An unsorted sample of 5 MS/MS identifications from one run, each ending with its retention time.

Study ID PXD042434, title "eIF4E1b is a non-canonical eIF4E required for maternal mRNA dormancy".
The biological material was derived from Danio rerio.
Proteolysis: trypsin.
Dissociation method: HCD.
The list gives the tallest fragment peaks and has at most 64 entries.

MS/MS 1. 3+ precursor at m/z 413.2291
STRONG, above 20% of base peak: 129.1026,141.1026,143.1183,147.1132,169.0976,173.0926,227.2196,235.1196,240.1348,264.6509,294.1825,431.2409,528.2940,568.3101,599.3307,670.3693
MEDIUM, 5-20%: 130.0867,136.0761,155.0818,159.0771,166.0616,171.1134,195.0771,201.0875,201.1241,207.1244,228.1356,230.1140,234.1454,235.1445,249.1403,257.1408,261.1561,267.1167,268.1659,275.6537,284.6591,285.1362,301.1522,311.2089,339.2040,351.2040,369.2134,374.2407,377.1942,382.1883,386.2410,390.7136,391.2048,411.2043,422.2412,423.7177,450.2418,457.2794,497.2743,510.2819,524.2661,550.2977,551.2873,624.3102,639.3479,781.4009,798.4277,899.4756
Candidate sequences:
1) APAVTQAAPHFK [98%]
Fragment matches: 528.2940: y4, 235.1196: int(PH), 169.0976: b2, 141.1026: a2, 670.3693: y6, 431.2409: y3, 294.1825: y2, 568.3101: b6, 264.6509: y4++, 129.1026: y1-H2O, 143.1183: int(AV-CO), 240.1348: b3, 599.3307: y5, 147.1132: y1, 497.2743: int(PAVTQ), 899.4756: y8, 268.1659: int(PAV), 285.1362: int(HF), 171.1134: int(AV), 781.4009: y7-NH3, 230.1140: int(TQ), 207.1244: int(PH-CO), 339.2040: b4, 130.0867: y1-NH3, 301.1522: int(TQA), 382.1883: int(PHF), 422.2412: b5-H2O, 510.2819: y4-H2O, 369.2134: int(PAVT), 201.1241: int(VT), 311.2089: a4, 639.3479: b7, 550.2977: b6-H2O, 391.2048: y7-NH3++, 377.1942: int(AAPH), 450.2418: y8++, 798.4277: y7, 551.2873: b6-NH3, 257.1408: int(HF-CO)
Retention time: 34.1 min

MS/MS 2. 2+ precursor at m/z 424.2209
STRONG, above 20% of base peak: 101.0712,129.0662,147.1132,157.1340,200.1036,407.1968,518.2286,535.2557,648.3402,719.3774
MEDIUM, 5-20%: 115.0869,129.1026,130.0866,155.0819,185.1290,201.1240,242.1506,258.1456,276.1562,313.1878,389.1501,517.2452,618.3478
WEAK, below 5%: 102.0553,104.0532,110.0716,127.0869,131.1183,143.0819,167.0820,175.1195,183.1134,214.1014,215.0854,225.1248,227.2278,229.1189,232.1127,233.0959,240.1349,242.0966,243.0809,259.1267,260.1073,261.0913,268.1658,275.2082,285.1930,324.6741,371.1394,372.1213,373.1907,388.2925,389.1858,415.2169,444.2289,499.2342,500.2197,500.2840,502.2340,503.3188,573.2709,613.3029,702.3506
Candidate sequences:
1) GAALQMEK [99%]
Fragment matches: 101.0712: a2, 129.0662: b2, 719.3774: y6, 648.3402: y5, 407.1968: y3, 535.2557: y4, 518.2286: y4-NH3, 157.1340: int(AL-CO), 200.1036: b3, 147.1132: y1, 313.1878: b4, 129.1026: y1-H2O, 517.2452: y4-H2O, 276.1562: y2, 242.1506: int(LQ), 258.1456: y2-H2O, 185.1290: int(AL), 130.0866: y1-NH3, 389.1501: int(QME), 115.0869: int(AA-CO), 324.6741: y5++, 371.1394: int(QME-H2O), 143.0819: int(AA), 260.1073: int(QM), 102.0553: Imm-E, 444.2289: int(ALQM), 373.1907: int(LQM), 285.1930: a4, 261.0913: int(ME), 702.3506: y6-NH3, 243.0809: int(ME-H2O), 415.2169: parent-H2O++, 502.2340: int(LQME), 233.0959: int(ME-CO), 232.1127: int(QM-CO), 259.1267: y2-NH3, 104.0532: Imm-M, 389.1858: y3-H2O
Retention time: 24.4 min

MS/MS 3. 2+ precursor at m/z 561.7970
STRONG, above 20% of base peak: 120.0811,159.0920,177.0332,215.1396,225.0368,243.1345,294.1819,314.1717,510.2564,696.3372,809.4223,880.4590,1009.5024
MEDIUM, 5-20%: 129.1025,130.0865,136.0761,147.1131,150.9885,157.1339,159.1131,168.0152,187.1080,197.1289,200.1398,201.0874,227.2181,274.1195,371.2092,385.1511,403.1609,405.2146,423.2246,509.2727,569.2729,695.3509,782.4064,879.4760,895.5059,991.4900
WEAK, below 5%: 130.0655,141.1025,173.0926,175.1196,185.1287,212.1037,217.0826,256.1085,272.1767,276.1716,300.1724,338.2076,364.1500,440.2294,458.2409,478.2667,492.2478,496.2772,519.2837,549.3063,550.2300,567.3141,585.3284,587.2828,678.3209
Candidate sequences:
1) IEAIWSQ(deam)FK [99%]
Fragment matches: 215.1396: a2, 243.1345: b2, 880.4590: y7, 696.3372: y5, 314.1717: b3, 1009.5024: y8, 510.2564: y4, 294.1819: y2, 159.0920: Imm-W, 120.0811: Imm-F, 809.4223: y6, 147.1131: y1, 129.1025: y1-H2O, 405.2146: y6++, 157.1339: int(AI-CO), 385.1511: int(WSQ(deam)-H2O), 423.2246: y3, 991.4900: y8-H2O, 403.1609: int(WSQ(deam)), 201.0874: int(EA), 130.0865: y1-NH3, 371.2092: int(AIW), 274.1195: int(WS), 173.0926: int(EA-CO), 300.1724: int(IW), 185.1287: int(AI), 276.1716: y2-H2O, 458.2409: int(AIWS), 678.3209: y5-H2O, 492.2478: y4-H2O, 550.2300: int(WSQ(deam)F), 256.1085: int(WS-H2O), 272.1767: int(IW-CO), 217.0826: int(SQ(deam)), 364.1500: int(SQ(deam)F)
Retention time: 88.1 min

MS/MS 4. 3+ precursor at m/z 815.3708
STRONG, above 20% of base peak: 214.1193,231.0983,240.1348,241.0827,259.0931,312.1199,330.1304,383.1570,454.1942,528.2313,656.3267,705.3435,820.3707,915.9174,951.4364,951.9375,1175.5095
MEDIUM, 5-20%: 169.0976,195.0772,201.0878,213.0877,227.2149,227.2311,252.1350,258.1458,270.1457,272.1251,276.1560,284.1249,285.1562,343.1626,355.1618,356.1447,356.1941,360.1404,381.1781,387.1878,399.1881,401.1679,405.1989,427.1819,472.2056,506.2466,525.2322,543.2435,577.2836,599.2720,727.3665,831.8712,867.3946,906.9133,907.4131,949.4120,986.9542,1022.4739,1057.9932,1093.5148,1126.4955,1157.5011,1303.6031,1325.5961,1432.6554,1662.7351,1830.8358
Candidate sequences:
1) EEAAAAAPATEEKPEEN(deam)GAATEEK [99%]
Fragment matches: 1175.5095: y11, 915.9174: y17++, 312.1199: b3-H2O, 705.3435: y7, 383.1570: b4-H2O, 454.1942: b5-H2O, 259.0931: b2, 231.0983: a2, 656.3267: int(PATEEK), 951.9375: y18++ 13C, 330.1304: b3, 951.4364: y18++, 214.1193: int(AAA), 528.2313: int(PATEE), 241.0827: b2-H2O, 240.1348: int(AAP), 820.3707: y8, 525.2322: b6-H2O, 285.1562: int(AAAA), 986.9542: y19++, 1303.6031: y12, 1022.4739: y20++, 169.0976: int(AP), 276.1560: y2, 399.1881: int(PATE), 543.2435: b6, 401.1679: b4, 907.4131: y17-NH3++, 201.0878: int(EA), 506.2466: y4, 472.2056: b5, 1830.8358: y17, 270.1457: int(PAT), 360.1404: int(TEE), 258.1458: y2-H2O, 1157.5011: y11-H2O, 906.9133: y17-H2O++, 949.4120: y9, 356.1447: int(PEE), 831.8712: y15++, 577.2836: y5, 387.1878: y3-H2O, 1432.6554: y13, 343.1626: int(EAAA), 1057.9932: y21++, 272.1251: int(EAA), 405.1989: y3, 252.1350: int(PAT-H2O), 867.3946: y16++, 1662.7351: y15, 1093.5148: y22++
Retention time: 31.5 min

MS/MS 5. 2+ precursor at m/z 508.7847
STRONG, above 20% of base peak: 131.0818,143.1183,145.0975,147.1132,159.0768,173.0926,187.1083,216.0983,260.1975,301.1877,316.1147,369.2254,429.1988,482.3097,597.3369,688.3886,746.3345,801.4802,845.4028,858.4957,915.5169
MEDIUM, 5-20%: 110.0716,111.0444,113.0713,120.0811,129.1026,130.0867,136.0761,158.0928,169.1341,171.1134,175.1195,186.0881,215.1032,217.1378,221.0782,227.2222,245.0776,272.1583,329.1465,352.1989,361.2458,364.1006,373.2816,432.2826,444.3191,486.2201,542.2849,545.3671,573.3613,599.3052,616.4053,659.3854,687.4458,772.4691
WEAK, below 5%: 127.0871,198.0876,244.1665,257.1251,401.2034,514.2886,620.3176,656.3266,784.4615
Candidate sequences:
1) TGGIN(deam)EALLK [99%]
Fragment matches: 688.3886: y6, 159.0768: b2, 216.0983: b3, 915.5169: y9, 131.0818: a2, 858.4957: y8, 316.1147: int(N(deam)EA), 147.1132: y1, 801.4802: y7, 260.1975: y2, 429.1988: int(IN(deam)EA), 129.1026: y1-H2O, 573.3613: y5, 444.3191: y4, 373.2816: y3, 130.0867: y1-NH3, 198.0876: b3-H2O
Retention time: 58.9 min